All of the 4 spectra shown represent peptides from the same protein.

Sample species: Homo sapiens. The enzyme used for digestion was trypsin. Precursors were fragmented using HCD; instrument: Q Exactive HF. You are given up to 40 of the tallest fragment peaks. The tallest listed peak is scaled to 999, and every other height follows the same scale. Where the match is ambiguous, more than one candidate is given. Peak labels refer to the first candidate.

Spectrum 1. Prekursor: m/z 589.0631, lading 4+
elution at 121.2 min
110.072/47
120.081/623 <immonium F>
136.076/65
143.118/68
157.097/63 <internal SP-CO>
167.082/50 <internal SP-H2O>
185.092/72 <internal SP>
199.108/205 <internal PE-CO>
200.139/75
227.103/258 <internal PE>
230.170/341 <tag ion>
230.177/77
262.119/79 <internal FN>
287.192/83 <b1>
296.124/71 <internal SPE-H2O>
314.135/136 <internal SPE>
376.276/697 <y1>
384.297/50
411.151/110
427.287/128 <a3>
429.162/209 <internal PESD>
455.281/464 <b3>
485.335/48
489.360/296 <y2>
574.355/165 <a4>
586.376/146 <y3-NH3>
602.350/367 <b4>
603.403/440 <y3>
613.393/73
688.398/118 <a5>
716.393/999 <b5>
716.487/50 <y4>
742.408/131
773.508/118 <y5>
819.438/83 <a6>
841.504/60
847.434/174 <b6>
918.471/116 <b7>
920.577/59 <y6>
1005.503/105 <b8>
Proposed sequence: (tmt)-GPAFNMASPESDFGINLK(tmt) (99%)

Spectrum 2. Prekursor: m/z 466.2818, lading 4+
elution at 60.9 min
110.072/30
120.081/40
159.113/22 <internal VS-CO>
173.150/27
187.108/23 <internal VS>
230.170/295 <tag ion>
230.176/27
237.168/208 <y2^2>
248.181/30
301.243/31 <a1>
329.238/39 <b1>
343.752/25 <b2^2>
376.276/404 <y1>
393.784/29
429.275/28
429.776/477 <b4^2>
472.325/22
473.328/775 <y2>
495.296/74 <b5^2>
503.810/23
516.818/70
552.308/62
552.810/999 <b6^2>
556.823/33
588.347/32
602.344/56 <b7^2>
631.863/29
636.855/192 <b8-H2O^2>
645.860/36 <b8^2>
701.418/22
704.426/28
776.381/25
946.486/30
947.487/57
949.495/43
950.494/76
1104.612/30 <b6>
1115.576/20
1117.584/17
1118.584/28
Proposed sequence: (tmt)-VK(tmt)GDMDVSVPK(tmt) (99%)

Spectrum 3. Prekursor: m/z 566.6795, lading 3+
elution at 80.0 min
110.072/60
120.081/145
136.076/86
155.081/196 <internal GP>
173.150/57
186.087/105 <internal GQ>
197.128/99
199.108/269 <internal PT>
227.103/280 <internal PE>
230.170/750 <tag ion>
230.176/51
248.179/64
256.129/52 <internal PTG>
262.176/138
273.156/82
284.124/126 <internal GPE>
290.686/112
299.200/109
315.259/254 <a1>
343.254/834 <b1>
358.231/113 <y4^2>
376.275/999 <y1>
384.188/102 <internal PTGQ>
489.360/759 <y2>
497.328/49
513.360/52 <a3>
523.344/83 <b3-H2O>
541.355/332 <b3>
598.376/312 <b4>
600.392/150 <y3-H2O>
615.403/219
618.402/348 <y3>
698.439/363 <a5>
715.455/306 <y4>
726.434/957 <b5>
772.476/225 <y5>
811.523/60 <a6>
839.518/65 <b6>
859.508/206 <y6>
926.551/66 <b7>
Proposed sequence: (tmt)-LPTGQISGPEIK(tmt) (99%)

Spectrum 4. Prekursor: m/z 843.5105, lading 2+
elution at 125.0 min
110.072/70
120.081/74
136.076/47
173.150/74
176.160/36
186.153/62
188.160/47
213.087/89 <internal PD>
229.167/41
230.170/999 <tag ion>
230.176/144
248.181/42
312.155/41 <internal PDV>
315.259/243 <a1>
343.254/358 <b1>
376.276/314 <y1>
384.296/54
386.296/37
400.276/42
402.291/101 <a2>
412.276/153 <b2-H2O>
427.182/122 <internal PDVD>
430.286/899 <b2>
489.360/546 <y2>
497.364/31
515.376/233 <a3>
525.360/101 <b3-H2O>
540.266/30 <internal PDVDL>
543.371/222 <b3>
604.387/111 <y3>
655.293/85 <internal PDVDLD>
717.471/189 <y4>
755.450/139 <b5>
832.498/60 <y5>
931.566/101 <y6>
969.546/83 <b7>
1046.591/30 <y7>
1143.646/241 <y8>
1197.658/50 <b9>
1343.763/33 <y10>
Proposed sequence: (tmt)-ISIPDVDLDLK(tmt) (99%)

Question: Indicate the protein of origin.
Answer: Neuroblast differentiation-associated protein AHNAK (AHNAK, Q09666).